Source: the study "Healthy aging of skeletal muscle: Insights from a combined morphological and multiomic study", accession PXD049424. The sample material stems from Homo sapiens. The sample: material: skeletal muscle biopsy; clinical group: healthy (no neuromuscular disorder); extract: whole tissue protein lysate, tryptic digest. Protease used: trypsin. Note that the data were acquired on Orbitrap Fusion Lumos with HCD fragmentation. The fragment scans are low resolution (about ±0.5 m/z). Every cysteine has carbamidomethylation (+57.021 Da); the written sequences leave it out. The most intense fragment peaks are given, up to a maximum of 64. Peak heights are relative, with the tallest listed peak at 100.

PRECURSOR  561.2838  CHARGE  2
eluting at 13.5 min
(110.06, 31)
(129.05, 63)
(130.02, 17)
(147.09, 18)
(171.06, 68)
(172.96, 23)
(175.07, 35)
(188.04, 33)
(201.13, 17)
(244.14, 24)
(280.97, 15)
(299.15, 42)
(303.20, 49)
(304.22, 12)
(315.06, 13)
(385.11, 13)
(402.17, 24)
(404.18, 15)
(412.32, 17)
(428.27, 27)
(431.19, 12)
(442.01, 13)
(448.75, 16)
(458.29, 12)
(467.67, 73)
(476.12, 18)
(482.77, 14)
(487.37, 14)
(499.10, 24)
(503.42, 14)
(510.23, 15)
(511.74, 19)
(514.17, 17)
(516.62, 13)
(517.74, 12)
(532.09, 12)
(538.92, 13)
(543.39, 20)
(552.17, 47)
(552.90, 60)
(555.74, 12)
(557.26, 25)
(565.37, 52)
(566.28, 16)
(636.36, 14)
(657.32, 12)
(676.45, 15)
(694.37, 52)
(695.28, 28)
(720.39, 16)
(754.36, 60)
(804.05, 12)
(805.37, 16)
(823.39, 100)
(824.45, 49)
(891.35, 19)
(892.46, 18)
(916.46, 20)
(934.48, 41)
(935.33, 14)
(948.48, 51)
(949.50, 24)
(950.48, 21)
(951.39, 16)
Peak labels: 175.07 is y1, 303.20 is y2, 402.17 is y3, 565.37 is y4, 694.37 is y5, 823.39 is y6, 412.32 is y6++, 511.74 is y8++, 171.06 is b2, 299.15 is b3, 428.27 is b4, 557.26 is b5, 720.39 is b6, 805.37 is y6-H2O, 552.17 is precursor-H2O++, 566.28 is y4 isotope, 695.28 is y5 isotope, 824.45 is y6 isotope
Rank 1: [Formyl]-AAQEEYVKR [probable, 90%]
Elemental formula: C48H76N14O17; Matched intensity: 40%; Bond coverage: 8 of 8; Precursor neutral mass: 1120.553 Da